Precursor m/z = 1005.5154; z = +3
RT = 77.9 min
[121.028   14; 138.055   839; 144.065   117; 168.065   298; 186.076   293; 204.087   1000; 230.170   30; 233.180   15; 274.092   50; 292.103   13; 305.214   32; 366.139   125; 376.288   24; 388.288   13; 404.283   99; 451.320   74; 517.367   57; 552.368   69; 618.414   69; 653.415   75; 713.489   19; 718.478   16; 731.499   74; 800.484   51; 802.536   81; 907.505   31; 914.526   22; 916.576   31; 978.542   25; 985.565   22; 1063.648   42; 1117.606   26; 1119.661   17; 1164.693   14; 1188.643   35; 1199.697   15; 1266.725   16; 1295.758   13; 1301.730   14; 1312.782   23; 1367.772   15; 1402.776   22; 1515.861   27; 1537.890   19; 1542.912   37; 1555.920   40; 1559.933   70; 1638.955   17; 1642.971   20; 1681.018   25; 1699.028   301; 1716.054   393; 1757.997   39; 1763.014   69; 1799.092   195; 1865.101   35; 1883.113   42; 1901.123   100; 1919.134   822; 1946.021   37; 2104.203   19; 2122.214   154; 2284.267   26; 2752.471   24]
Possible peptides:
1) [TMTpro]-VLTLANFTTK[TMTpro], glycosylated (about 1298 Da of glycan, composition uncertain): 0.90
Neutral mass: 3013.524 Da
Annotated peaks:
138.055	HexNAc fragment
144.065	HexNAc fragment
168.065	HexNAc-2H2O
186.076	HexNAc-H2O
204.087	HexNAc
305.214	whole tag
366.139	HexHexNAc
376.288	a1
404.283	b1
451.320	y1
517.367	b2
552.368	y2
618.414	b3
653.415	y3
713.489	b4-18
731.499	b4
800.484	y4
802.536	b5
914.526	y5
916.576	b6
985.565	y6
1063.648	b7
1164.693	b8
1199.697	y8
1295.758	y9-17
1312.782	y9
1716.054	Y0
1919.134	Y1
2122.214	Y2
2284.267	Y3

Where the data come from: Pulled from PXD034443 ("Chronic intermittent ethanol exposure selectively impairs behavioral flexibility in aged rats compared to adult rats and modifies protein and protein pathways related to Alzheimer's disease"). Biological source: Rattus norvegicus. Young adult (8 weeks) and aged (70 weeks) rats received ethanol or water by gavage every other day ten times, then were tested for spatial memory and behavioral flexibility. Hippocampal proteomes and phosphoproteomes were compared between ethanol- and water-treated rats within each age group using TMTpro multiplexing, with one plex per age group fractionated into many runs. Conditions of this sample: material: hippocampus; time: young adult (8 weeks old at start); tmt mix: ethanol gavage and water gavage rats; fraction: 19. The protein sample was treated with trypsin for digestion. Spectra from Q Exactive HF.